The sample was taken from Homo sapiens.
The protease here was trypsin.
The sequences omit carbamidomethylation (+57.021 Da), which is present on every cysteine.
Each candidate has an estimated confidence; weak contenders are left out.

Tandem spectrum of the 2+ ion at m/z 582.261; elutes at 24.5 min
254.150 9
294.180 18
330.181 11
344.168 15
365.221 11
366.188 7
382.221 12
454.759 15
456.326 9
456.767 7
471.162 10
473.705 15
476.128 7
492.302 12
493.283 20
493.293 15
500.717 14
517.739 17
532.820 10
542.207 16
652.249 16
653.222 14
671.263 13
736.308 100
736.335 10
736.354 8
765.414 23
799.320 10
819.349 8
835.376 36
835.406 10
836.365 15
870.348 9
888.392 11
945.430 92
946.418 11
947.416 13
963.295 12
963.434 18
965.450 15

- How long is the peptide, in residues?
  Residue count: 9.

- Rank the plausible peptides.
  EAQVY[+79.9663]QAFK
Conf.: 99%

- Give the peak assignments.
  294.180 -> y2, 365.221 -> y3, 493.283 -> y4, 736.308 -> y5, 835.376 -> y6, 963.434 -> y7, 517.739 -> y8^2, 870.348 -> b7, 946.418 -> y7-NH3, 473.705 -> y7-NH3^2, 653.222 -> b5-H2O, 471.162 -> internal QVY[+79.9663]

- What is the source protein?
  Succinate--CoA ligase [GDP-forming] subunit beta, mitochondrial (SUCLG2, Q96I99), residues 339 to 347.

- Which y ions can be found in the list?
  y2, y3, y4, y5, y6, y7 and y8.

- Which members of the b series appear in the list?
  b7.

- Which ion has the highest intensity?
  m/z 736.308 is due to y5, that is, the last 5 residues (YQAFK), charge 1+.